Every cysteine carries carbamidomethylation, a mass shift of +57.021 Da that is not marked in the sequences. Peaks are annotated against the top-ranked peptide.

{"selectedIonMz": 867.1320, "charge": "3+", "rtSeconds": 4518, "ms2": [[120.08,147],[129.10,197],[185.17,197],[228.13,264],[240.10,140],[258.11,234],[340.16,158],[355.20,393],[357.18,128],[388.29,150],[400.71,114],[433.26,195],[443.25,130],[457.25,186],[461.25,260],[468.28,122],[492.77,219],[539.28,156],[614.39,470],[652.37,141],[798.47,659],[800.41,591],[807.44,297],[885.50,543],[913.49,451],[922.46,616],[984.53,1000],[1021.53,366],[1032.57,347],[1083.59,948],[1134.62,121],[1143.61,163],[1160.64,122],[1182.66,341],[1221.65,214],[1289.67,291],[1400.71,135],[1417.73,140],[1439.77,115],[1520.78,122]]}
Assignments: 388.29 y3 +KIK, 614.39 y5 +PE, 798.47 y7 +PS, 885.50 y8 +S, 443.25 y8++, 1032.57 y9 +F, 1160.64 y10 +Q, 1289.67 y11 +E, 1417.73 y12 +Q, 461.25 b4, 800.41 b7 +PNQ, 400.71 b7++, 913.49 b8 +I, 457.25 b8++, 984.53 b9 +A, 492.77 b9++, 1083.59 b10 +V, 1182.66 b11 +V, 1439.77 b13 +QE, 129.10 y1-H2O, 1143.61 y10-NH3, 1400.71 y12-NH3, 433.26 a4, 228.13 int VQ, 240.10 int QE-H2O, 258.11 int QE, 340.16 int PNQ, 355.20 int PEK, 357.18 int VQE, 468.28 int PEKI, 539.28 int PSPEK, 652.37 int PSPEKI, 120.08 imm F
Sequences that fit:
* [Gln->pyro-Glu]-QVIHPNQIAVVQEQFSPSPEKIK (prob. 0.99)
Elemental formula: C118H187N31O35
Calculated monoisotopic mass: 2598.3806 Da
Share of listed intensity explained: 83%
Bond coverage: 13 of 22
From protein: Citramalyl-CoA lyase, mitochondrial (CLYBL, Q8N0X4)
Position in protein: 270-292
Protein's organism: Homo sapiens
Residues the ladder does not order: Q1-H4, P5-Q7, P17-S18, P19-E20, K21-K23

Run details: The material is from Homo sapiens. Conditions of this sample: clinical group: histologically normal; time: fetal; material: liver; extract: basic reversed-phase peptide fractionation; method: basic reversed-phase fractionation, LTQ Orbitrap Elite; fraction: 20. The digestion used trypsin. Ions fragmented via HCD.